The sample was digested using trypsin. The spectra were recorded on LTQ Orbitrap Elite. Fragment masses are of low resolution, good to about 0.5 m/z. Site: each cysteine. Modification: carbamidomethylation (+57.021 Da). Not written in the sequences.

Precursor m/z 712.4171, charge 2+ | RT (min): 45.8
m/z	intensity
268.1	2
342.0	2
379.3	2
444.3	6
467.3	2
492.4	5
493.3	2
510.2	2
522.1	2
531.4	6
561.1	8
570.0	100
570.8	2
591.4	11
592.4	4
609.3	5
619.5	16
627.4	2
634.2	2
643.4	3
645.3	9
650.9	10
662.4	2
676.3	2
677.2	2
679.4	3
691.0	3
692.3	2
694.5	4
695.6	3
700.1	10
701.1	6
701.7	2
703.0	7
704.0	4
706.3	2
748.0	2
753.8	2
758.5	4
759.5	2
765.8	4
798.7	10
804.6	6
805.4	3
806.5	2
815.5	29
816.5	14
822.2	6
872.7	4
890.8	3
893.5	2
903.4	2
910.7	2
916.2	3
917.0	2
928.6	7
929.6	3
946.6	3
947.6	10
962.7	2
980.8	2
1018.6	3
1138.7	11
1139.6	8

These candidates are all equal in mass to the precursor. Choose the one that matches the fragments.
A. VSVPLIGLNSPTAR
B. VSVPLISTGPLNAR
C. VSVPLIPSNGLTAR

Choice A, VSVPLIGLNSPTAR.

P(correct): 99%
Peaks accounted for:
- 268.1: b3-H2O
- 444.3: y4
- 531.4: y5
- 570.0: y11++
- 591.4: b6-H2O
- 609.3: b6
- 619.5: y12++
- 645.3: y6
- 758.5: y7
- 759.5: y7 M+1
- 815.5: y8
- 816.5: y8 M+1
- 893.5: b9
- 928.6: y9
- 929.6: y9 M+1
- 1138.7: y11
- 1139.6: y11 M+1